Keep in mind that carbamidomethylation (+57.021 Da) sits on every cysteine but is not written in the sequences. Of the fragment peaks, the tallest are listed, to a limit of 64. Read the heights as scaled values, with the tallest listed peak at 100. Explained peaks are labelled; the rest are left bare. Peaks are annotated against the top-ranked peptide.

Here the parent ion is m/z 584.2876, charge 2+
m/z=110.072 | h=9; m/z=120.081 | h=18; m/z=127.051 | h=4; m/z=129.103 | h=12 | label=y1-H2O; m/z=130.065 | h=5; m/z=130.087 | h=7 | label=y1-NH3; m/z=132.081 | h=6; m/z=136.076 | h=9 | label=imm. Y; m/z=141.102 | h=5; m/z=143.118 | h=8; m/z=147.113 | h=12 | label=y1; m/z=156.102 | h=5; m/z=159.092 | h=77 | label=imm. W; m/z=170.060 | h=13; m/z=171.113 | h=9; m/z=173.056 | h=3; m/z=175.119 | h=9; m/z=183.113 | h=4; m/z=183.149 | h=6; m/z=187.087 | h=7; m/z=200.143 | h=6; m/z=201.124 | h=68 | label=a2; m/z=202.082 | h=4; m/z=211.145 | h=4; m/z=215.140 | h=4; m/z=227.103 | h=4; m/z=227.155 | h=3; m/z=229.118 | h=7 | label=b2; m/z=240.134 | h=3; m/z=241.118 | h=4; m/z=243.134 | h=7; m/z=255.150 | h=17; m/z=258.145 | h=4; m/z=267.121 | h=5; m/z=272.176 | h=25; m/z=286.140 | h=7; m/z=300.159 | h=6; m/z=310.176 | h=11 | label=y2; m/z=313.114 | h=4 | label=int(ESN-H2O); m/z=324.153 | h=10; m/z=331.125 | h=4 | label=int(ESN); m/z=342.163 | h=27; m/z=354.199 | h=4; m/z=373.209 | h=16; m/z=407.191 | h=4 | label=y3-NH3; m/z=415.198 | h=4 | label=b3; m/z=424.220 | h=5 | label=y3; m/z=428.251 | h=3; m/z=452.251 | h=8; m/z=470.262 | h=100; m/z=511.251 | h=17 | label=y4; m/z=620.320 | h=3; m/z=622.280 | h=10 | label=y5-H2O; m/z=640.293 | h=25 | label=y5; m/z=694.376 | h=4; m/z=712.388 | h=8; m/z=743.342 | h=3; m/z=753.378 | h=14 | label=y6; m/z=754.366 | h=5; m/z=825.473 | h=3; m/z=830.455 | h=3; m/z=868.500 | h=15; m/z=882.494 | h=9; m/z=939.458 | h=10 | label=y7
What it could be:
#1 DIWIESNYK, 99%
Modifications: none | Calculated mass: 1166.5608 Da

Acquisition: Organisms in this study: Spodoptera frugiperda and Trichoplusia ni. Sample details: strain: Sf21; material: cells; extract: tryptic peptides, high pH reversed-phase prefractionated; method: MaxQuant Andromeda peak list, HCD FTMS. Proteins were subjected to digestion with trypsin. Fragment peaks have been charge-reduced to 1+ wherever their charge could be determined.